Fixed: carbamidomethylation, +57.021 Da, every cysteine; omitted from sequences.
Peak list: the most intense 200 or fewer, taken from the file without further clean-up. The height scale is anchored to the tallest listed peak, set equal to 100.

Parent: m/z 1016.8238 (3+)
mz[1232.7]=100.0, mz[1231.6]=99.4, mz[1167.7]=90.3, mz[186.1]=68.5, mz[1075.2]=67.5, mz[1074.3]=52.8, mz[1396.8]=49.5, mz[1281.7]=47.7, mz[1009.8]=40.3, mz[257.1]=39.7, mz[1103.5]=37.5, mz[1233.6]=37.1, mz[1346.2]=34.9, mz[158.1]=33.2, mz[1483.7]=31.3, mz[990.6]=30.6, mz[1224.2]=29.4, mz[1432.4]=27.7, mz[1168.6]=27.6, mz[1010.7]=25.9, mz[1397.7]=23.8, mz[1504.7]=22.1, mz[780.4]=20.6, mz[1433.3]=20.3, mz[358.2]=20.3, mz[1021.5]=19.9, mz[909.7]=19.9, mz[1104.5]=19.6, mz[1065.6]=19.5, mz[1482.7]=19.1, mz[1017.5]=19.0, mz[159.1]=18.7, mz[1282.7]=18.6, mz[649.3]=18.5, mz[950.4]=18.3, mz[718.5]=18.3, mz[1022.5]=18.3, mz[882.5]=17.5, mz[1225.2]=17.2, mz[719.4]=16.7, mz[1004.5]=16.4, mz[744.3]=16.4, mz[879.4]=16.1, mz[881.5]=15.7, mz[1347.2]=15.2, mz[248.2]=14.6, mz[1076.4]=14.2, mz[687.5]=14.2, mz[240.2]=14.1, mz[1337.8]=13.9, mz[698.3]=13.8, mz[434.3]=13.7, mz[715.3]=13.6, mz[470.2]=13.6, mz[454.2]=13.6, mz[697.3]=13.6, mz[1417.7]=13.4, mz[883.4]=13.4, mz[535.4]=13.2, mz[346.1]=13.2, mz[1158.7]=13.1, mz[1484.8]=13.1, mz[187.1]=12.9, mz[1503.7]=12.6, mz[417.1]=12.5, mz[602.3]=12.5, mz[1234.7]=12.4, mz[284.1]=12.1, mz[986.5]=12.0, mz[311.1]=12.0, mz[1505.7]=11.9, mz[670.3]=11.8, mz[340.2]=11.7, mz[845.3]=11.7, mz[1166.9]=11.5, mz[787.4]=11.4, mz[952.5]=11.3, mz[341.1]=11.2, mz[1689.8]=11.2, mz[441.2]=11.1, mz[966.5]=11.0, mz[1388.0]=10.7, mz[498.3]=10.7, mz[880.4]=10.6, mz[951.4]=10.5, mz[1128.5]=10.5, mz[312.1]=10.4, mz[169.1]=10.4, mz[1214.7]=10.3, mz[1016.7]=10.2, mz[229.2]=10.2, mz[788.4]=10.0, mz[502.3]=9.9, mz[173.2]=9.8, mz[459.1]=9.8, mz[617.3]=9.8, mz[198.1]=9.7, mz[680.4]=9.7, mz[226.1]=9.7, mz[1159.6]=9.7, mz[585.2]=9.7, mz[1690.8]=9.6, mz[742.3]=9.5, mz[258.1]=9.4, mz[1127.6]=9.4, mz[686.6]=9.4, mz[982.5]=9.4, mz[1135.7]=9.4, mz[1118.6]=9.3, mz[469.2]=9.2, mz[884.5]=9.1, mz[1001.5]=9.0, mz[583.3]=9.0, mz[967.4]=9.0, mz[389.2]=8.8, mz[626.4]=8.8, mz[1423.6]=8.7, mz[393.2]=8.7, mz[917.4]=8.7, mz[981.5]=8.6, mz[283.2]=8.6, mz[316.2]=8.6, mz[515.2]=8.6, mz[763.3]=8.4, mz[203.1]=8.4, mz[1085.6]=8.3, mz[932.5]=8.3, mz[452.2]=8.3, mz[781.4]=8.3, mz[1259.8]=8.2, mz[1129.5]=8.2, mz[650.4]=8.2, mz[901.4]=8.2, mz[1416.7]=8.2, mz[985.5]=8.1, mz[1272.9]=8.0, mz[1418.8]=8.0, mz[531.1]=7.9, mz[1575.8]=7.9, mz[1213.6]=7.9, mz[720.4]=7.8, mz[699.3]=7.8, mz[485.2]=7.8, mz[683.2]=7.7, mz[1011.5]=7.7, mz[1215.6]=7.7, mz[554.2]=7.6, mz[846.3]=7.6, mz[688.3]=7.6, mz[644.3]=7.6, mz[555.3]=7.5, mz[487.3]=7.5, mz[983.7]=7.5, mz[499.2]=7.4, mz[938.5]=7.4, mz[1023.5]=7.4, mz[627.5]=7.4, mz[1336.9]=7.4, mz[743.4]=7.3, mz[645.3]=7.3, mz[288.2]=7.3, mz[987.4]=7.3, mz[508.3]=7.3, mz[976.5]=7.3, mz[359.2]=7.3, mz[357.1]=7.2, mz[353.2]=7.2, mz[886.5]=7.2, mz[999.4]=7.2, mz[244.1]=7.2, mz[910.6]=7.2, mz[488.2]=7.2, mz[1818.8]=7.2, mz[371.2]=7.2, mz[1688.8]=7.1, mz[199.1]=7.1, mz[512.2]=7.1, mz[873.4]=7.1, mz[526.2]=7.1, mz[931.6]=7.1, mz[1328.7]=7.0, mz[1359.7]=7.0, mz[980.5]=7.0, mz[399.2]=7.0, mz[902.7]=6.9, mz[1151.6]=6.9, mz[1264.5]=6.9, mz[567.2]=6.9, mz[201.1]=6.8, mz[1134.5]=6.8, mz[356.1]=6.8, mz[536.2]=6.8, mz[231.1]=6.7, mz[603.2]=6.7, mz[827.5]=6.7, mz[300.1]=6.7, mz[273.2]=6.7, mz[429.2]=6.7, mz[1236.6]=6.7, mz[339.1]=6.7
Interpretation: NAATEDLWESLEN(+0.98)ASGKPIAAVMNTWTK (tentative, 45%); or other (tentative, 55%)
Peak identities: y2 +TK 248.2, y3 +W 434.3, y4 +T 535.4, y5 +N 649.3, y6 +M 780.4, y7 +V 879.4, y8 +A 950.4, y9 +A 1021.5, y11 +PI 1231.6, y13 +GK 1416.7, y14 +S 1503.7, y17 +EN(+0.98)A 1818.8, y18++ +L 966.5, y19++ +S 1009.8, y20++ +E 1074.3, y21++ +W 1167.7, y22++ +L 1224.2, y23++ +D 1281.7, y24++ +E 1346.2, y25++ +T 1396.8, y26++ +A 1432.4, b2 +NA 186.1, b3 +A 257.1, b4 +T 358.2, b5 +E 487.3, b6 +D 602.3, b7 +L 715.3, b8 +W 901.4, b21++ 1085.6, y2-NH3 231.1, y8-H2O 932.5, y9-NH3 1004.5, y11-NH3 1214.7, b2-NH3 169.1, b4-H2O 340.2, b5-H2O 469.2, b5-NH3 470.2, b6-NH3 585.2, b7-H2O 697.3, b7-NH3 698.3, a2 158.1, y12++ or b12++ 680.4, b16++ or y16++ 845.3, y16 or b16 1689.8, imm(W) 159.1, y5 isotope 650.4, b7-NH3 isotope 699.3, y6 isotope 781.4, y7 isotope 880.4, y8 isotope 951.4, y11-NH3 isotope 1215.6

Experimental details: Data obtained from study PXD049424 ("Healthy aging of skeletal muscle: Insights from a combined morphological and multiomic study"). Organism(s): Homo sapiens. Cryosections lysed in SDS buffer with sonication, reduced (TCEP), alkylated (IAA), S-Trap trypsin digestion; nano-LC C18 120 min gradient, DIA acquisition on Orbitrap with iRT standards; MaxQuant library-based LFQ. Conditions of this sample: material: skeletal muscle biopsy; clinical group: healthy (no neuromuscular disorder); extract: whole tissue protein lysate, tryptic digest. The proteins were cleaved with trypsin. MS/MS on Orbitrap Fusion Lumos, fragmentation by HCD. Fragment masses are of low resolution, good to about 0.5 m/z.